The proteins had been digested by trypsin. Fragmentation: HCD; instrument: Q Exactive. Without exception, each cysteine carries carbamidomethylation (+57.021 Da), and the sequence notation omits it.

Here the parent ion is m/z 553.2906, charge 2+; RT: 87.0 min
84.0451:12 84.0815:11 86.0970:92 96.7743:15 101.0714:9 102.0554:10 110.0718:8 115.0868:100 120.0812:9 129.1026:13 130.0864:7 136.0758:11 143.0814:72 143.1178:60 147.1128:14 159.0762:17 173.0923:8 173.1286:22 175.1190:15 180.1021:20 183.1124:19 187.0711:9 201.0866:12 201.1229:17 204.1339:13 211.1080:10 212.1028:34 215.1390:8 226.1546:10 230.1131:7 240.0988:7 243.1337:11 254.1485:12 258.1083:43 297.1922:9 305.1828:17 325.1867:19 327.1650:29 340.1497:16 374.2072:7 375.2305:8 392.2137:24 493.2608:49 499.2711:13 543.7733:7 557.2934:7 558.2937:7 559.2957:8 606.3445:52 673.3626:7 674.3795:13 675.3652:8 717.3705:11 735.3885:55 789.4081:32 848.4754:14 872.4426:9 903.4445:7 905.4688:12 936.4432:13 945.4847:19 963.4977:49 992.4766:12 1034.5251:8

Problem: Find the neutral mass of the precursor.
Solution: With 1.00728 as the proton mass, (m/z − 1.00728) × 2 = 1104.567 Da.

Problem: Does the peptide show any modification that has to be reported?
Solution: Yes. To be listed: formylation on S3.

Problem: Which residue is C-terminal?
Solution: Lysine (K)

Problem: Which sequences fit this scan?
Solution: AAS[+27.9949]LEITSTGK [0.90]

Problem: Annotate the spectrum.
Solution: a2+ at 115.0868, imm. L/I at 86.0970, b2+ at 143.0814, y7+ at 735.3885, y6+ at 606.3445, y9+ at 963.4977, y5+ at 493.2608, b3+ at 258.1083, y4+ at 392.2137, y9-H2O+ at 945.4847, internal TG at 159.0762, y3+ at 305.1828, y1+ at 147.1128, y8+ at 848.4754, y1-H2O+ at 129.1026, y2+ at 204.1339, imm. E-H2O at 84.0451, y7-H2O+ at 717.3705, internal LE at 243.1337, imm. K-NH3 at 84.0815, imm. E at 102.0554, internal AS[+27.9949] at 187.0711, internal IT at 215.1390, y4-H2O+ at 374.2072, b3-H2O+ at 240.0988, y1-NH3+ at 130.0864, a3+ at 230.1131